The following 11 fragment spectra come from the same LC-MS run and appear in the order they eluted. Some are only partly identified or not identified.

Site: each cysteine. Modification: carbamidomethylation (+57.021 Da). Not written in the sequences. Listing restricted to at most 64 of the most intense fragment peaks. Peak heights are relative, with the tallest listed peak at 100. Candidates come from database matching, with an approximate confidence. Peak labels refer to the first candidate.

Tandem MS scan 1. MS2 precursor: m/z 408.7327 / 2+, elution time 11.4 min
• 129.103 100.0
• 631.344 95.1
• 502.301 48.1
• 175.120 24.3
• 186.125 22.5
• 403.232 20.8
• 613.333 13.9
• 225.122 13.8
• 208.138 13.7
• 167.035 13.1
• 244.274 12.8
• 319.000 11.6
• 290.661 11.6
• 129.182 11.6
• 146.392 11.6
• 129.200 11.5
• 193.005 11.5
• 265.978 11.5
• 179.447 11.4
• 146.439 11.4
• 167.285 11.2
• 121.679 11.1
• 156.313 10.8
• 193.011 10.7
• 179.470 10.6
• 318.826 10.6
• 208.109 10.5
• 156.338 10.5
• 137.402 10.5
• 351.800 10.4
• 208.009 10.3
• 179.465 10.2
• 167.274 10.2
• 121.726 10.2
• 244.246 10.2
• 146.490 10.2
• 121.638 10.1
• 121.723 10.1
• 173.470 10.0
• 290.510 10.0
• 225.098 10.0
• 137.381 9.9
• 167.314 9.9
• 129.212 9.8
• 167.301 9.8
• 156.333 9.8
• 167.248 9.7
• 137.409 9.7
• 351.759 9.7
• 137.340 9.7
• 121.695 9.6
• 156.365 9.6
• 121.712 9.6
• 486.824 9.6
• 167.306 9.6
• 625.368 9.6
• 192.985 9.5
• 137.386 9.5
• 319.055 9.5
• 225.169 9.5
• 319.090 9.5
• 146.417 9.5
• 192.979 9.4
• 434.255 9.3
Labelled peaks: {"y1": 175.12, "y3": 403.23, "y4": 502.30, "y5": 631.34, "b2": 186.13, "y5-H2O": 613.33}
Proposed peptide: GKEVVER
Confidence: about even, 60%
Other contenders: none found

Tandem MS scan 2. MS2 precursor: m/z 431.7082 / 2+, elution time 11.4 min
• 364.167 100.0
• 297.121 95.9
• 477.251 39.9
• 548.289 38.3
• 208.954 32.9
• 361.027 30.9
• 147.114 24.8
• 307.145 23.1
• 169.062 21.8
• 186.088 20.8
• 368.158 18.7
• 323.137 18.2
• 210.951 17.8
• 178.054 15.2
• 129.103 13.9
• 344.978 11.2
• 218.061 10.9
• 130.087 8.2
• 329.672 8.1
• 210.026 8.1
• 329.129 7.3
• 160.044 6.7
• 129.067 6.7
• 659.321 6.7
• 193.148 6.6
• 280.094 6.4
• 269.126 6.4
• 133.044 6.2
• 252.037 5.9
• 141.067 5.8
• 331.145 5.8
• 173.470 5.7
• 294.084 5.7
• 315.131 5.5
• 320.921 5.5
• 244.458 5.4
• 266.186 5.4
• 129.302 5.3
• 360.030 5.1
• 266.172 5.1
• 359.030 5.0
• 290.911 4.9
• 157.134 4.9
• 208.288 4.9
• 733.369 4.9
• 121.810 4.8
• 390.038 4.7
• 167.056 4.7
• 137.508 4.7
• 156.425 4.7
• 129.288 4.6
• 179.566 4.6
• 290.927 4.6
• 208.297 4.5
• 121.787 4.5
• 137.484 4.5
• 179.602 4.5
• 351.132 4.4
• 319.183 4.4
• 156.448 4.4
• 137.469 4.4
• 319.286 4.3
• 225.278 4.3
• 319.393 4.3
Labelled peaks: {"y1": 147.11, "y2": 307.15, "y3": 364.17, "y4": 477.25, "y5": 548.29, "y7": 733.37, "b3": 315.13, "y1-H2O": 129.10, "y1-NH3": 130.09, "y6-NH3": 659.32, "b2-H2O": 169.06, "b3-H2O": 297.12, "b4-H2O": 368.16, "GQ internal": 186.09, "GC internal": 218.06, "IGC internal": 331.15, "imm(C(cam))": 133.04}
Proposed peptide: EGQAIGCK
Confidence: almost certain, 98%
Other contenders: none found
Molecular formula: C34H59N11O13S | Explained intensity: 56% | Cleavages seen: 6 of 7 | Protein: Large ribosomal subunit protein uL5 (rplE, Q1Q145) | Residues: 89-96

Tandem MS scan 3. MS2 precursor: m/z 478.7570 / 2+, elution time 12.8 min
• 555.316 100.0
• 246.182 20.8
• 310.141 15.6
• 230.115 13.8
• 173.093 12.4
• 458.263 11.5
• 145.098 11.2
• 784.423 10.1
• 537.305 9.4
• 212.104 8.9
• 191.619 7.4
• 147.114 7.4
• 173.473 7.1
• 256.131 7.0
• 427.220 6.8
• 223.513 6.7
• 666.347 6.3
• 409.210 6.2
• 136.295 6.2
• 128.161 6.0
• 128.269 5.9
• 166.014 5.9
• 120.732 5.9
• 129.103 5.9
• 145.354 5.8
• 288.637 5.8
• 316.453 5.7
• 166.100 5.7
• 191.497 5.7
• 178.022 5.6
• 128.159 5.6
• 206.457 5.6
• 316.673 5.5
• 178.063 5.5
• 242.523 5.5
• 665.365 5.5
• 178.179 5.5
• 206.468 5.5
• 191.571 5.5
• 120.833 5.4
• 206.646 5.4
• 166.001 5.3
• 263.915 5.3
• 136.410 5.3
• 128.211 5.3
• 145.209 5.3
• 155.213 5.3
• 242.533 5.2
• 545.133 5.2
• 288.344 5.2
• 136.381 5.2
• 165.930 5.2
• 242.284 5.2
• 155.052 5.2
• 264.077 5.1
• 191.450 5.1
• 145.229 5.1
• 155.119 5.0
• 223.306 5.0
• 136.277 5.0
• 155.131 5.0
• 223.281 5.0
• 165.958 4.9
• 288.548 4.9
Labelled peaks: {"y1": 147.11, "y2": 246.18, "y4": 458.26, "y5": 555.32, "y7": 784.42, "b2": 173.09, "y1-H2O": 129.10, "y5-H2O": 537.31, "y6-H2O": 665.37, "y6-NH3": 666.35, "b3-H2O": 256.13, "a2": 145.10, "PPD internal": 310.14, "PPDV internal": 409.21}
Proposed peptide: ATTQPPDVK
Confidence: more likely than not, 80%
Other contenders: none found

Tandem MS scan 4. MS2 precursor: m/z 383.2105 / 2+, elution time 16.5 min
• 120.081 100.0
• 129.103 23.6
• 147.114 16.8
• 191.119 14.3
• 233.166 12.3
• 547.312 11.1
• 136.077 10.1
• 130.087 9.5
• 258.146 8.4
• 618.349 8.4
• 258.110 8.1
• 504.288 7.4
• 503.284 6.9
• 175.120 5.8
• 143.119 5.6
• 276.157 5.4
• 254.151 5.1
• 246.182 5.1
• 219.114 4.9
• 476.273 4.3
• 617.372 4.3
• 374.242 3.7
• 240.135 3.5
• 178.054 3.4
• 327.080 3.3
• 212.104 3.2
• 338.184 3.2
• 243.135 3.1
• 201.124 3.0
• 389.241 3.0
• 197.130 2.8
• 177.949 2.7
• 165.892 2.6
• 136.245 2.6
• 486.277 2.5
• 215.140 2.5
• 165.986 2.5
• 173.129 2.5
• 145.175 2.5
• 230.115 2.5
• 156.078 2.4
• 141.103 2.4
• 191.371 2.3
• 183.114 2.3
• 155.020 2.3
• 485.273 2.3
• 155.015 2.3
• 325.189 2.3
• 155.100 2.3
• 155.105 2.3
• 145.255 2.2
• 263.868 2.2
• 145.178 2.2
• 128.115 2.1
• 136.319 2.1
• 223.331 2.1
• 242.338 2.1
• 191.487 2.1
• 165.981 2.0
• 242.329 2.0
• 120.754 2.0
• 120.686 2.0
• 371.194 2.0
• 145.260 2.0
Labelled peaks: {"y1": 147.11, "y2": 276.16, "y3": 389.24, "y4": 476.27, "y5": 547.31, "y6": 618.35, "b2": 219.11, "y1-H2O": 129.10, "y1-NH3": 130.09, "y2-H2O": 258.15, "a2": 191.12, "SL-CO internal": 173.13, "SL-H2O internal": 183.11, "SL internal": 201.12, "AAS-H2O internal": 212.10, "LE-CO internal": 215.14, "AAS internal": 230.12, "LE internal": 243.14, "imm(F)": 120.08}
Proposed peptide: FAASLEK
Confidence: highly likely, 95%
Other contenders: none found
Molecular formula: C35H56N8O11 | Explained intensity: 59% | Cleavages seen: 6 of 6

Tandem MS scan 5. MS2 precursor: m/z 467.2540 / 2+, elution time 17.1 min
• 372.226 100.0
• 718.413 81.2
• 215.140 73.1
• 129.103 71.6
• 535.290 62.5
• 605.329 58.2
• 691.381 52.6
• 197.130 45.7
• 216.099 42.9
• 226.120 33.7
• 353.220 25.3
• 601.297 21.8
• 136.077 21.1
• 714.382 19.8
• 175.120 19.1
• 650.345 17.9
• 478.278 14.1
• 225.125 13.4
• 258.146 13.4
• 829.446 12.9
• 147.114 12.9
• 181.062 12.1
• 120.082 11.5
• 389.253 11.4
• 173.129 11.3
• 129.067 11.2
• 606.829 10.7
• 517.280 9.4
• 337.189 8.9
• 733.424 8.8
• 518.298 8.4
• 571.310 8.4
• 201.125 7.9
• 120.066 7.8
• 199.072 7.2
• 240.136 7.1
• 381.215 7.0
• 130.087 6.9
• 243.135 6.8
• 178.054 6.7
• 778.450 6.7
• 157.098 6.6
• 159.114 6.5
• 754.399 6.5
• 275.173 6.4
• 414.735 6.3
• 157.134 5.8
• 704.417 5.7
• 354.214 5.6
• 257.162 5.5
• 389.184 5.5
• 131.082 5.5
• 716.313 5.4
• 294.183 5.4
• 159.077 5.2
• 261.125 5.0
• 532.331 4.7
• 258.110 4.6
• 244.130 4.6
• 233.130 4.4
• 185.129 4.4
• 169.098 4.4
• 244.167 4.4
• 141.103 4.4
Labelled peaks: {"y1": 147.11, "y2": 275.17, "y3": 372.23, "y4": 535.29, "y6": 691.38, "b2": 243.14, "y1-H2O": 129.10, "y1-NH3": 130.09, "y2-H2O": 257.16, "y2-NH3": 258.15, "y3-H2O": 354.21, "y4-H2O": 517.28, "b2-H2O": 225.13, "b4-H2O": 381.22, "a2": 215.14, "YPQ internal": 389.18, "imm(Y)": 136.08}
Proposed peptide: EIGVYPQK
Confidence: highly likely, 90%
Other contenders: none found
Molecular formula: C43H68N10O13 | Explained intensity: 43% | Cleavages seen: 5 of 7

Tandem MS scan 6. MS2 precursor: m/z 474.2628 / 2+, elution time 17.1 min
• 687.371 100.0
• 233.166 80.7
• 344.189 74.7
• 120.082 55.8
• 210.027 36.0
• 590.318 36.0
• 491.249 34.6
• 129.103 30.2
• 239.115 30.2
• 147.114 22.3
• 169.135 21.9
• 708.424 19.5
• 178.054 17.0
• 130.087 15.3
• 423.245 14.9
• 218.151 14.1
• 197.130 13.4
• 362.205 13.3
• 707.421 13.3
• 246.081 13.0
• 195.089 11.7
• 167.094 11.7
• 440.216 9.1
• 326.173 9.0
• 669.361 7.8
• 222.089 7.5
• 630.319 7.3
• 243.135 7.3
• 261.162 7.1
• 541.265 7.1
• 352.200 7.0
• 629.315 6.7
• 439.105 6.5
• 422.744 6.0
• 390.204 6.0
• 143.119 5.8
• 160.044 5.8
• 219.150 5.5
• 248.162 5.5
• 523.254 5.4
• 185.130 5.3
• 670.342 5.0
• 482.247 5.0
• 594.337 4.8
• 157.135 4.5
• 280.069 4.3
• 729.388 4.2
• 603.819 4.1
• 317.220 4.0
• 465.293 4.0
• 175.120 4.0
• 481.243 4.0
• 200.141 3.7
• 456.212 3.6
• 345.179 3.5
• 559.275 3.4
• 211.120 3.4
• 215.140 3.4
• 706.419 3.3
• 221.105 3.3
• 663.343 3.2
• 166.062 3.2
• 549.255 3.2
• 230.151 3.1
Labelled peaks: {"y1": 147.11, "y2": 248.16, "y3": 362.21, "y4": 491.25, "y5": 590.32, "y6": 687.37, "y6++": 344.19, "b2": 261.16, "y1-H2O": 129.10, "y1-NH3": 130.09, "y2-H2O": 230.15, "y3-NH3": 345.18, "y6-H2O": 669.36, "y6-NH3": 670.34, "a2": 233.17, "PV-CO internal": 169.14, "PV internal": 197.13, "PVE internal": 326.17, "PVEN internal": 440.22, "PVENT internal": 541.27, "imm(F)": 120.08}
Proposed peptide: FIPVENTK
Confidence: highly likely, 95%
Other contenders: none found
Molecular formula: C44H70N10O13 | Explained intensity: 62% | Cleavages seen: 6 of 7 | Protein: CRISPR-associated endonuclease Cas1 (cas1, Q1Q102) | Residues: 31-38
Probable second peptide in the scan: THIEFVAK [z=2] - y2 218.15, b2 239.12, y3 317.22, b3 352.20, b4 481.24, y6 706.42

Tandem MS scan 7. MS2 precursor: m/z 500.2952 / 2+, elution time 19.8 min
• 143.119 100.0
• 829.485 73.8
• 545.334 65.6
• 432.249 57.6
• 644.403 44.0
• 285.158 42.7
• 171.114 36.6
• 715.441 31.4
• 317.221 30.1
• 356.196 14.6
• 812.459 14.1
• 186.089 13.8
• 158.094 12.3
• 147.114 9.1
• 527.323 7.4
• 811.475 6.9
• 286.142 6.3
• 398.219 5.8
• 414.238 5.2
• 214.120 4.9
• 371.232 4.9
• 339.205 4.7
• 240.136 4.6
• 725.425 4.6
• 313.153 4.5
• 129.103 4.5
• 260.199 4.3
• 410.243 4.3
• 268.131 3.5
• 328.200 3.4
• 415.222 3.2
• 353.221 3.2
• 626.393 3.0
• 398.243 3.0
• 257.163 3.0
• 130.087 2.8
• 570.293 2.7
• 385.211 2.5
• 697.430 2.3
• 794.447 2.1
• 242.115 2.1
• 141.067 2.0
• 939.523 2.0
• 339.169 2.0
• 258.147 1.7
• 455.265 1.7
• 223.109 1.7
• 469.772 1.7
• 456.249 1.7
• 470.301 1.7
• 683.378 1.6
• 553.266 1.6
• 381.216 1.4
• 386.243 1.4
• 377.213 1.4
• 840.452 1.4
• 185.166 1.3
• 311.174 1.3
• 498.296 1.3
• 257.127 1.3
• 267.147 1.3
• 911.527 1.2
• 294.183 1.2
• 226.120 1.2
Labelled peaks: none
Proposed peptide: unknown

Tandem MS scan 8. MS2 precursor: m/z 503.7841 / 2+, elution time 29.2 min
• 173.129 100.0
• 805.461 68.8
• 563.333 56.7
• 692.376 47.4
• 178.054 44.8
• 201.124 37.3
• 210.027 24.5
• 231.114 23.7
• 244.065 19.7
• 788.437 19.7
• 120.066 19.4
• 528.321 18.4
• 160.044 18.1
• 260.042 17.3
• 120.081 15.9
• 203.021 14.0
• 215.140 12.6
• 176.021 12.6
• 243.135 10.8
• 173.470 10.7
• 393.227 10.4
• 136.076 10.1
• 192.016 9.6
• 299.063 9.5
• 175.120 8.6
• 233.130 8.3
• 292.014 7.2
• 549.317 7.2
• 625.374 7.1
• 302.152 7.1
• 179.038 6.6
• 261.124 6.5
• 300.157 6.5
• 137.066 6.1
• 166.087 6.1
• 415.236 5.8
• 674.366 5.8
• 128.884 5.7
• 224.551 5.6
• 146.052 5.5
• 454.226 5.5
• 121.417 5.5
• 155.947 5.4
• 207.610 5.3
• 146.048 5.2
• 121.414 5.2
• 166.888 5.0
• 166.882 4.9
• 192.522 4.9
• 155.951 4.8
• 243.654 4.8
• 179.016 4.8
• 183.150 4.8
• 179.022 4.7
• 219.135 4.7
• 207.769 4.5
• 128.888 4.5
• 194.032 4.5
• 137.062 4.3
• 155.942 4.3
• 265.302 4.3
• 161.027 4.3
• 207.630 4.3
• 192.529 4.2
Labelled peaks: none
Proposed peptide: unidentified

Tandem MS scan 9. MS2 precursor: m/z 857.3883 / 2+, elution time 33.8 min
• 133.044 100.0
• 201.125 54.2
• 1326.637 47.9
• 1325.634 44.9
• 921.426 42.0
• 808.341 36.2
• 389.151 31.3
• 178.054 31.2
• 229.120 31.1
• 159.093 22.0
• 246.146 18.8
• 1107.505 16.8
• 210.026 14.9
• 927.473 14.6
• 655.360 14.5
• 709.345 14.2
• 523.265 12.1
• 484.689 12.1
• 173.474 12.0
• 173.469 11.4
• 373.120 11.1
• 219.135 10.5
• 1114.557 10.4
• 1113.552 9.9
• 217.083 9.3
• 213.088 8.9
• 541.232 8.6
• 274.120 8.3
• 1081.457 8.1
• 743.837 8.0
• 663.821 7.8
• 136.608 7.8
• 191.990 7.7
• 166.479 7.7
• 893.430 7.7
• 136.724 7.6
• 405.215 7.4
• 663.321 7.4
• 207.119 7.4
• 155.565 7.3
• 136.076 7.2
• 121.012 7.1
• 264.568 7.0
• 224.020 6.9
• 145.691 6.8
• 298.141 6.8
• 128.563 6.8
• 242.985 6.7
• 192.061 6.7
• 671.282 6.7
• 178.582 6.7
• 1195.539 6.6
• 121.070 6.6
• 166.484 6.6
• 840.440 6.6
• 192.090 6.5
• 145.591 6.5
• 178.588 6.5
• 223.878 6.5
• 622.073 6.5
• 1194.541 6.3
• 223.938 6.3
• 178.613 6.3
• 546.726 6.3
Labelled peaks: none
Proposed peptide: unassigned

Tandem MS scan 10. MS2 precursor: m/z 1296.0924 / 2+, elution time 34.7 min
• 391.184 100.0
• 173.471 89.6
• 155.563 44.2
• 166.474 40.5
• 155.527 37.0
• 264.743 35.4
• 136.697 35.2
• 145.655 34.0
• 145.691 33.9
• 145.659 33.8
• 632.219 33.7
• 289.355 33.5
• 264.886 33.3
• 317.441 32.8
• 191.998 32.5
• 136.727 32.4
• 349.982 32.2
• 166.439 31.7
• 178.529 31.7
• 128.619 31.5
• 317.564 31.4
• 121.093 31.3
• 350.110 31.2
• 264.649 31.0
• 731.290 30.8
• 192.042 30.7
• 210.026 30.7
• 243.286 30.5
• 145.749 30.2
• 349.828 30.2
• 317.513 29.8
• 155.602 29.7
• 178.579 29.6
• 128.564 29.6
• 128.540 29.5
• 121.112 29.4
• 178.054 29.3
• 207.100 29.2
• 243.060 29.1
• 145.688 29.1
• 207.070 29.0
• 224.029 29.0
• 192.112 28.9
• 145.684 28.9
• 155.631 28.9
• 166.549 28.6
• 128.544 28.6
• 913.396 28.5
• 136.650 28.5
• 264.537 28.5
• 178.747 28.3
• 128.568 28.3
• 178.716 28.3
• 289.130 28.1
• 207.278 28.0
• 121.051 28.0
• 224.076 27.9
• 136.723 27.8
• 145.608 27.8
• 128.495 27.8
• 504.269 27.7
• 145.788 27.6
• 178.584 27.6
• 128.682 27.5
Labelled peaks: none
Proposed peptide: not identified

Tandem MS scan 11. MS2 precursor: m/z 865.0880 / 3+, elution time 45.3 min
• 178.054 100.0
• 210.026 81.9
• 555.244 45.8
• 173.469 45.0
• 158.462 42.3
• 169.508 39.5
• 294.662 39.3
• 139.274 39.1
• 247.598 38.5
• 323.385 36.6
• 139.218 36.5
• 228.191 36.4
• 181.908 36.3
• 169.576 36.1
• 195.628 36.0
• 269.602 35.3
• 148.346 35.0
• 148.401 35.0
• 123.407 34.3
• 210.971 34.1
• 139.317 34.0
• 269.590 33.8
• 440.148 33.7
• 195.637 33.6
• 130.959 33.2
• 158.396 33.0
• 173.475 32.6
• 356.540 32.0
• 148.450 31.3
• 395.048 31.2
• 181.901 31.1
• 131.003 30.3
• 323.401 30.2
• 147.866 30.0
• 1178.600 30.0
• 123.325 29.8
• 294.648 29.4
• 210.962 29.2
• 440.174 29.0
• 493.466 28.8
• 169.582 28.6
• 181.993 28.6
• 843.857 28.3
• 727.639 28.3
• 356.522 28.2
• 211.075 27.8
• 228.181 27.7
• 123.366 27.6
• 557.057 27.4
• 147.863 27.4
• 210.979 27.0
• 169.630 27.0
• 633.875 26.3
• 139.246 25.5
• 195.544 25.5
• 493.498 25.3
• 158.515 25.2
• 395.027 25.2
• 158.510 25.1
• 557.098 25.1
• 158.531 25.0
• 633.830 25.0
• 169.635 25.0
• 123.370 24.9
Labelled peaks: none
Proposed peptide: unassigned

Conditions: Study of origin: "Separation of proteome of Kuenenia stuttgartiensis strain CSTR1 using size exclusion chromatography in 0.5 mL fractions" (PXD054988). Sampled organism(s): Candidatus Kuenenia stuttgartensis. Sample conditions: run type: fraction series; strain: CSTR1; material: cell extract; extract: size exclusion fraction F3 (0.5 mL); fraction: F3. Protease used: trypsin. How were the spectra acquired? On Orbitrap Fusion, using HCD.